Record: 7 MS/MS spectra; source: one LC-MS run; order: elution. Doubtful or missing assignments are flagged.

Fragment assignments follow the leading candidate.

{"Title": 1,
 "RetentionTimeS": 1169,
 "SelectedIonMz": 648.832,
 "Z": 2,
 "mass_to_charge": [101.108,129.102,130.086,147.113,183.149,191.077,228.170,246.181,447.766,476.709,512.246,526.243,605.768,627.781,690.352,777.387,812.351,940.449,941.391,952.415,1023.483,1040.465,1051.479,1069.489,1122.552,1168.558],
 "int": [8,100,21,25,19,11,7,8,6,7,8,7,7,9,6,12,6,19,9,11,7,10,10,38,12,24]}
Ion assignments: 147.11 y1+ | 246.18 y2+ | 690.35 y6+ | 777.39 y7+ | 940.45 y8+ | 1069.49 y9+ | 1168.56 y10+ | 228.17 b2+ | 952.42 b8+ | 476.71 b8++ | 1051.48 b9+ | 526.24 b9++ | 129.10 y1-H2O+ | 130.09 y1-NH3+ | 101.11 a1+ | 1023.48 a9+
Call: KVEYSHGEVVK with a sodium ion in place of a proton (+21.982 Da); the site is not settled
Confidence in the match: 90%
Measured neutral mass: 1295.649 Da

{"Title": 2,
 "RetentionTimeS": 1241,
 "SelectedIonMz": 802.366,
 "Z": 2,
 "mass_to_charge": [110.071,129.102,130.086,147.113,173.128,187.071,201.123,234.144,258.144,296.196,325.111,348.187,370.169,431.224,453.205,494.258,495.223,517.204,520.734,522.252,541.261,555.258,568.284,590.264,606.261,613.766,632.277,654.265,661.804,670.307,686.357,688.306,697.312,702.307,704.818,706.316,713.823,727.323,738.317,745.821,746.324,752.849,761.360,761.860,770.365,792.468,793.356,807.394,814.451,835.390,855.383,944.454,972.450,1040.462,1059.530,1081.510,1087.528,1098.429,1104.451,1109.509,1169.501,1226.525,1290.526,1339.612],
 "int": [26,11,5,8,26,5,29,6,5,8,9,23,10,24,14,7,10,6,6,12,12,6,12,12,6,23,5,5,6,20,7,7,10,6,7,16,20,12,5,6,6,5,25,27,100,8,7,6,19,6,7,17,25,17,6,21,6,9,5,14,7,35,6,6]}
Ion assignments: 147.11 y1+ | 234.14 y2+ | 348.19 y4+ | 495.22 y5+ | 632.28 y6+ | 1290.53 y12+ | 702.31 y13++ | 745.82 y14++ | 201.12 b2+ | 522.25 b5+ | 835.39 b8+ | 972.45 b9+ | 1109.51 b10+ | 555.26 b10++ | 129.10 y1-H2O+ | 130.09 y1-NH3+ | 431.22 y5-CH4SO+ | 568.28 y6-CH4SO+ | 1169.50 y11-CH4SO+ | 1226.53 y12-CH4SO+ | 1339.61 y13-CH4SO+ | 670.31 y13-CH4SO++ | 713.82 y14-CH4SO++ | 296.20 b3-H2O+ | 173.13 a2+ | 494.26 a5+ | 807.39 a8+ | 944.45 a9+ | 1081.51 a10+ | 770.37 parent-CH4SO++ | 793.36 parent-H2O++ | 258.14 int(SIG) | 110.07 H immonium | 746.32 y14++ 13C
Call: LSIGEGQQHHM[Oxidation]GGSK + a sodium ion in place of a proton (+21.982 Da) (site open)
Confidence in the match: 90%
Measured neutral mass: 1602.717 Da

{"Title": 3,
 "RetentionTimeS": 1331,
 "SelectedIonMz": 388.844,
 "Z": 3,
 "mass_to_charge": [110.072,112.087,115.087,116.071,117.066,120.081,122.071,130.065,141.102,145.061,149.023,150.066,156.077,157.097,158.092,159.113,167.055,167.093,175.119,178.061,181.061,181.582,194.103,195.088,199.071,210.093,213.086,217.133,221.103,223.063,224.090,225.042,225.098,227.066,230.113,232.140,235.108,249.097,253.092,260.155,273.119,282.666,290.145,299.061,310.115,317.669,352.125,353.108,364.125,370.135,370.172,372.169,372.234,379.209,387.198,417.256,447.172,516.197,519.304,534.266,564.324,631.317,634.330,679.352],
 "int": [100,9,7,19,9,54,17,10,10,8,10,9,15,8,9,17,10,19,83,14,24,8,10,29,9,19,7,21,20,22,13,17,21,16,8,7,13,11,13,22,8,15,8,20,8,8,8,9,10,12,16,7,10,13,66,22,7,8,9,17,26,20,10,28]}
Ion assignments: 175.12 y1+ | 290.15 y2+ | 387.20 y3+ | 194.10 y3++ | 534.27 y4+ | 631.32 y5+ | 195.09 b2+ | 310.12 b3+ | 447.17 b4+ | 224.09 b4++ | 158.09 y1-NH3+ | 273.12 y2-NH3+ | 370.17 y3-NH3+ | 516.20 b5-H2O+ | 167.09 a2+ | 213.09 int(PD) | 225.10 int(HS) | 253.09 int(HN[Deamidated]) | 110.07 H immonium | 112.09 R-NH3 immonium | 120.08 F immonium
Call: GHN[Deamidated]HSPFPDR
Confidence in the match: 99%
Calculated mass: 1163.5108 Da | Measured neutral mass: 1163.510 Da | Stretches of unproven order: G1-H2

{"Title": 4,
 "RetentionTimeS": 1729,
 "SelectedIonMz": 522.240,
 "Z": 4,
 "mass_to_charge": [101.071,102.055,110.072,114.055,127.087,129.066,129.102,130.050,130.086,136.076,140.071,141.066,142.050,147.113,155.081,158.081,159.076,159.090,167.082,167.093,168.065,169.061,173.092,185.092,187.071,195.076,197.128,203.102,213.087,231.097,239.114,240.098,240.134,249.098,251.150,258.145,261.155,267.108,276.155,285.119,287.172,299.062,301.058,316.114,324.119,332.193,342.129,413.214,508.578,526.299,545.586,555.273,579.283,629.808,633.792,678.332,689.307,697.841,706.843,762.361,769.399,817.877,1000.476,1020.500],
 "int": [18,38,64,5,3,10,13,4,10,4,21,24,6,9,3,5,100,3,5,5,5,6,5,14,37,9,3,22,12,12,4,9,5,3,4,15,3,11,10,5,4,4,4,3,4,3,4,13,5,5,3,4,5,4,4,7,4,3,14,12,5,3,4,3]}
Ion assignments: 147.11 y1+ | 276.16 y2+ | 413.21 y3+ | 526.30 y4+ | 769.40 y6+ | 1020.50 y8+ | 579.28 y9++ | 629.81 y10++ | 678.33 y11++ | 706.84 y12++ | 187.07 b2+ | 316.11 b3+ | 129.10 y1-H2O+ | 130.09 y1-NH3+ | 258.15 y2-H2O+ | 697.84 y12-H2O++ | 762.36 y13-NH3++ | 169.06 b2-H2O+ | 159.08 a2+ | 127.09 int(GP-CO) | 155.08 int(GP) | 203.10 int(ET-CO) | 213.09 int(ET-H2O) | 231.10 int(ET) | 239.11 int(TH) | 249.10 int(HE-H2O) | 251.15 int(LH) | 267.11 int(HE) | 101.07 Q immonium | 102.06 E immonium | 110.07 H immonium | 159.09 W immonium
Call: DAETEQGPTHGH[Carbamidomethyl]GWLHEK
Confidence in the match: 65%
Lower-ranked matches: DAETEQGPTH[Carbamidomethyl]GHGWLHEK (5%)
Localization is not certain.
Measured neutral mass: 2084.931 Da

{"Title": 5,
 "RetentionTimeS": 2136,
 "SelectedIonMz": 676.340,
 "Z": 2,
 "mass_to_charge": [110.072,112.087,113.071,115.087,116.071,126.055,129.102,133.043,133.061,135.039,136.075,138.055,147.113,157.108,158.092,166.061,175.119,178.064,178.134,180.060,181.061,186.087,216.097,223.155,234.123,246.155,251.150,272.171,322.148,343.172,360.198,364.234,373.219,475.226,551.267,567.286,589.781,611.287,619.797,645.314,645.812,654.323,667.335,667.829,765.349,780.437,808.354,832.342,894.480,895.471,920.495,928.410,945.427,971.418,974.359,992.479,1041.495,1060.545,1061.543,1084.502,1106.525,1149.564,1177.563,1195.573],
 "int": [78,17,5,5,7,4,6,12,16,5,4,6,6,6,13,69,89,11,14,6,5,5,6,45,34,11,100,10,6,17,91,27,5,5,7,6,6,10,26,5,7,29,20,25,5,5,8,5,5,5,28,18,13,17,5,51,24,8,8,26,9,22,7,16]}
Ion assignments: 175.12 y1+ | 246.16 y2+ | 360.20 y3+ | 551.27 y9++ | 619.80 y10++ | 251.15 b2+ | 364.23 b3+ | 992.48 b8+ | 1106.53 b9+ | 1177.56 b10+ | 157.11 y1-H2O+ | 158.09 y1-NH3+ | 343.17 y3-NH3+ | 808.35 y7-NH3+ | 971.42 y8-NH3+ | 1084.50 y9-NH3+ | 611.29 y10-NH3++ | 223.16 a2+ | 1149.56 a10+ | 667.34 parent-H2O++ | 667.83 parent-NH3++ | 186.09 int(NA) | 110.07 H immonium | 112.09 R-NH3 immonium | 136.08 Y immonium
Call: IHLYTLNDNAR + a sodium ion in place of a proton (+21.982 Da) (site open)
Confidence in the match: 90%
Measured neutral mass: 1350.665 Da

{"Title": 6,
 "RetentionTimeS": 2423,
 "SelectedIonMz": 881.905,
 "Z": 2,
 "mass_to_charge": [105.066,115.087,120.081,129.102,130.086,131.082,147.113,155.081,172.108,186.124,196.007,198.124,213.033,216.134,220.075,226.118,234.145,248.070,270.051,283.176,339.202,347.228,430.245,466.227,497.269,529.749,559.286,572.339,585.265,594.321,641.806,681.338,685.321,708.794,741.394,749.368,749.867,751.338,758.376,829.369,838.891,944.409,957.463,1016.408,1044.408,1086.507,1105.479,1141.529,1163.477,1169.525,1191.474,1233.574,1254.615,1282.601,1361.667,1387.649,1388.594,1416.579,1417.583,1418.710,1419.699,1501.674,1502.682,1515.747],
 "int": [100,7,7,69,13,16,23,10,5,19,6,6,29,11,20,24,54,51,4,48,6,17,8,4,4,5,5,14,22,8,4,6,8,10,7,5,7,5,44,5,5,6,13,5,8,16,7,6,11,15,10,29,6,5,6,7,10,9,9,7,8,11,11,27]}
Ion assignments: 147.11 y1+ | 234.15 y2+ | 347.23 y3+ | 572.34 y5+ | 957.46 y8+ | 1086.51 y9+ | 1233.57 y10+ | 1361.67 y11+ | 681.34 y11++ | 1515.75 y13+ | 758.38 y13++ | 248.07 b2+ | 1044.41 b9+ | 1191.47 b10+ | 1416.58 b12+ | 708.79 b12++ | 129.10 y1-H2O+ | 130.09 y1-NH3+ | 216.13 y2-H2O+ | 749.37 y13-H2O++ | 749.87 y13-NH3++ | 220.08 a2+ | 1016.41 a9+ | 1163.48 a10+ | 1388.59 a12+ | 155.08 int(PG) | 186.12 int(GK) | 198.12 int(PQ-CO) | 226.12 int(PQ) | 283.18 int(PGK) | 339.20 int(PQI) | 430.25 int(PGKF) | 559.29 int(PGKFE) | 120.08 F immonium | 1417.58 b12+ 13C
Call: SC[Carbamidomethyl]PGKFESEFPQISK with a sodium ion in place of a proton (+21.982 Da) (unlocalised)
Confidence in the match: 90%
Measured neutral mass: 1761.795 Da

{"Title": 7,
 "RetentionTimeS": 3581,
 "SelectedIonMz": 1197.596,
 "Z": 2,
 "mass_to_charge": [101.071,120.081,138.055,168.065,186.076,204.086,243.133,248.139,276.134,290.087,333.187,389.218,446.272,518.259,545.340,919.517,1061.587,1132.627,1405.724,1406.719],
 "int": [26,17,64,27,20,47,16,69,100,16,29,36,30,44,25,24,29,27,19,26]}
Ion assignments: 333.19 y3+ | 446.27 y4+ | 545.34 y5+ | 919.52 y9+ | 1061.59 y11+ | 1132.63 y12+ | 1405.72 y15+ | 276.13 b2+ | 389.22 b3+ | 518.26 b4+ | 101.07 a1+ | 248.14 a2+ | 243.13 int(LE) | 120.08 F immonium | 1406.72 y15+ 13C
Call: [Carbamidomethyl]-AFLEVNEEGSEAAASTSVVITGR
Confidence in the match: 40%
Measured neutral mass: 2393.177 Da

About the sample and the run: Sample origin: Mus musculus. The study used heparin affinity proteomics to identify heparin-binding proteins in pancreas and plasma of normal mice and mice with caerulein-induced acute pancreatitis. This dataset covers the heparin-bound fraction of plasma from normal mice and mice with acute pancreatitis. Recorded for this sample: strain: CD1; material: plasma; extract: heparin-bound fraction; health: normal pancreas. Peptides were produced with trypsin as the protease. The spectra were recorded on Q Exactive.